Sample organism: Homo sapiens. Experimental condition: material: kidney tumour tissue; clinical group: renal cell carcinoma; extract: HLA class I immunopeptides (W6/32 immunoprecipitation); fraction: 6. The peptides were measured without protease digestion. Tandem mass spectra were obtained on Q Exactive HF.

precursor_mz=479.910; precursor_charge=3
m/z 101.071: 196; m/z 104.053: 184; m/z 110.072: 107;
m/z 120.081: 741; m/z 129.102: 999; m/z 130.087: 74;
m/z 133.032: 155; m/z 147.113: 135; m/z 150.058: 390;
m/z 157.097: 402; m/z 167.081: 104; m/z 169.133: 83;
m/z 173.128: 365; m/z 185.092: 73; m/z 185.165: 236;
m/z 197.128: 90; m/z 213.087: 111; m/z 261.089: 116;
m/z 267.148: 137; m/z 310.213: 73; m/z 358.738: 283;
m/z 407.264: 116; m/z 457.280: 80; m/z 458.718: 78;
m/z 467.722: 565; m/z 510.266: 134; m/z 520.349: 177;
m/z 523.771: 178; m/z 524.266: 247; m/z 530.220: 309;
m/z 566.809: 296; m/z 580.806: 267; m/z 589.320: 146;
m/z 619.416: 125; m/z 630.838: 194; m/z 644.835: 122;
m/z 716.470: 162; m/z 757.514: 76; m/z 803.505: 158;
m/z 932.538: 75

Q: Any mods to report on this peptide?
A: No modifications to list.

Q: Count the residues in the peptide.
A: Peptide length = 11 residues.

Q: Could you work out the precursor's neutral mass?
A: Evaluating 3 × (m/z − 1.00728) gives 1436.708 Da.

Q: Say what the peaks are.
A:
Imm-F: 120.081
b(7)++: 467.722
y(1): 150.058
b(4): 530.220
b(9)++: 580.806
b(8)++: 524.266
Imm-Q: 101.071
Imm-M: 104.053
b(10)++: 644.835
y(2)-NH3: 261.089
b(7)-H2O++: 458.718

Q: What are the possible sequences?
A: {"REEDFTRILQM": "99%"}

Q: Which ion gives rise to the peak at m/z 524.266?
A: m/z 524.266 = b(8)++; the first 8 residues (REEDFTRI), charge 2+.